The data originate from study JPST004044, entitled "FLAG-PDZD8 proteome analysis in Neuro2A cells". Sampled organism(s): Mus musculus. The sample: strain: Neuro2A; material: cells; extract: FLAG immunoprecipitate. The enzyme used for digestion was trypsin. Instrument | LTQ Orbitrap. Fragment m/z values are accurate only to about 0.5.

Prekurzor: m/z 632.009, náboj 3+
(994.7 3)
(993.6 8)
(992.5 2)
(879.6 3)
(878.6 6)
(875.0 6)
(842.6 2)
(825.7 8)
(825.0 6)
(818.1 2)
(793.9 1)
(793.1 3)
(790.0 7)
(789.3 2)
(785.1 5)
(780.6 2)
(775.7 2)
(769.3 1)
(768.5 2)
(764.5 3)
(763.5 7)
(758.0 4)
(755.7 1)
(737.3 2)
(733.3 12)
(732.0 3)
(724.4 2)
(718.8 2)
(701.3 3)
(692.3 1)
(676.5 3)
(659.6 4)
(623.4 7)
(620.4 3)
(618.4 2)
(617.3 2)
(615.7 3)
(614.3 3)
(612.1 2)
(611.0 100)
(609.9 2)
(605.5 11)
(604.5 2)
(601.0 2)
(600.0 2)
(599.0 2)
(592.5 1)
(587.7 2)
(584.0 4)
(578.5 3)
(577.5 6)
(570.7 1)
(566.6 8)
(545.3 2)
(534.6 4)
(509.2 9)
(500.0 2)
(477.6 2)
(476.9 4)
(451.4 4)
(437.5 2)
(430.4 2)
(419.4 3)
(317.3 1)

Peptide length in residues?
It has 17 residues.

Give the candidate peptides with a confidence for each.
  LM(ox)RKEGGLDDSVFIAVK (secure, 99%)

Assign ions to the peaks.
577.5: y5
676.5: y6 +V
763.5: y7 +S
878.6: y8 +D
993.6: y9 +D
611.0: y12^2 +GGL
451.4: b8^2
509.2: b9^2 +D
609.9: b11^2 +DS
733.3: b13^2 +VF
825.0: b15^2 +IA
578.5: y5 13C
764.5: y7 13C
879.6: y8 13C
994.7: y9 13C